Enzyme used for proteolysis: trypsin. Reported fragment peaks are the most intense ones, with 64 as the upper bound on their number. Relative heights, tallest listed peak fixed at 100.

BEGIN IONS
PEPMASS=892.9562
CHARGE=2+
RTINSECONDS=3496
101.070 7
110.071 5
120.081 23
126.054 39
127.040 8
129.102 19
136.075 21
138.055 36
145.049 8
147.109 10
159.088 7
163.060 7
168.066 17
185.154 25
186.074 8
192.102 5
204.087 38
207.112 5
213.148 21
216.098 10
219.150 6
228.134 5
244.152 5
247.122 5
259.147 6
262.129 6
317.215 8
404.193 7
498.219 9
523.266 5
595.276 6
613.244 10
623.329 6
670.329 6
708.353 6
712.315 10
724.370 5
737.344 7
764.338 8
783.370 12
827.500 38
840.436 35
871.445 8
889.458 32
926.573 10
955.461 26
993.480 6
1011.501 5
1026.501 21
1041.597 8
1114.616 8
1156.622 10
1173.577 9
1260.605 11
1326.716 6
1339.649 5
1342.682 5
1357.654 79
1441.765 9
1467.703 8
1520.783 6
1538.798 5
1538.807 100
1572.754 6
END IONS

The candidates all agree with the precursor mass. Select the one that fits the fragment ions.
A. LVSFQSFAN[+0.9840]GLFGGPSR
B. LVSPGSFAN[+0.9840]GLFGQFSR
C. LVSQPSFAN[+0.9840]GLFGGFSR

LVSQPSFAN[+0.9840]GLFGGFSR, labeled C. The matched b and y ions number 1 for A, 2 for B and 9 for C.

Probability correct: 99%
Labelled peaks: 101.07 immonium Q | 120.08 immonium F | 523.27 y5 | 670.33 y6 | 840.44 y8 | 955.46 y9 | 1026.50 y10 | 1173.58 y11 | 1260.61 y12 | 1339.65 y13-H2O | 1357.65 y13 | 1467.70 y14-H2O | 1572.75 y15